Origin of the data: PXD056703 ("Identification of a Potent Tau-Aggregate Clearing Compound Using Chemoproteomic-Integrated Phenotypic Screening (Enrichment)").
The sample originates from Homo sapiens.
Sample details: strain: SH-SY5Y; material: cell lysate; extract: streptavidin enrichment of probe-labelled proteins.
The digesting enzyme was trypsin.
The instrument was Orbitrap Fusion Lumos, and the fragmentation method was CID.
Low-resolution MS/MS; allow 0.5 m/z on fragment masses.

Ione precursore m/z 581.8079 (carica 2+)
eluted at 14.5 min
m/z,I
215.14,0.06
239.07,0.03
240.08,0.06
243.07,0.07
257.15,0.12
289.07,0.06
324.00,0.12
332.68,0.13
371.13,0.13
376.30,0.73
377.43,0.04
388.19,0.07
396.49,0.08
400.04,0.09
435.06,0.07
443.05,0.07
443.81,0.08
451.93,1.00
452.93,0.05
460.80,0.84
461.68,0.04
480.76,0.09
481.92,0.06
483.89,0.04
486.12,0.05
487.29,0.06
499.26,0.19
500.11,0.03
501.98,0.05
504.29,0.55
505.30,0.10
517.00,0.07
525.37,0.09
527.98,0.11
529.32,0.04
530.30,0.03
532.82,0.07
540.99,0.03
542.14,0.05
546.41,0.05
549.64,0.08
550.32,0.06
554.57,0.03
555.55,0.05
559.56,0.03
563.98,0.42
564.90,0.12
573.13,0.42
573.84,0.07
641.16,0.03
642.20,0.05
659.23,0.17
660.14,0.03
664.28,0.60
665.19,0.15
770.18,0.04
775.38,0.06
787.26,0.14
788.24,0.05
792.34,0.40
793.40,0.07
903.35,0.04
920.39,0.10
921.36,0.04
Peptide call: LEQQC[Carbamidomethyl]QK[TMT6plex] (confidence 0.99)
Molecular formula: C45[13C]4H84N13[15N]O16S
Monoisotopic mass: 1161.6015 Da
Matched intensity: 59%
Backbone bonds with an ion: 6 of 6
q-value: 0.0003
Measured neutral mass: 1161.601 Da
Interpreted peaks:
mz,ion
376.30,y(1) +K[TMT6plex]
504.29,y(2) +Q
664.28,y(3) +C[Carbamidomethyl]
792.34,y(4) +Q
920.39,y(5) +Q
460.80,y(5)^2+
525.37,y(6)^2+ +E
243.07,b(2) +LE
371.13,b(3) +Q
499.26,b(4) +Q
659.23,b(5) +C[Carbamidomethyl]
787.26,b(6) +Q
487.29,y(2)-NH3
775.38,y(4)-NH3
903.35,y(5)-NH3
641.16,b(5)-H2O
642.20,b(5)-NH3
770.18,b(6)-NH3
215.14,a(2)
573.13,precursor-H2O^2+
377.43,y(1) isotope
500.11,b(4) isotope
505.30,y(2) isotope
660.14,b(5) isotope
665.19,y(3) isotope
788.24,b(6) isotope
793.40,y(4) isotope
921.36,y(5) isotope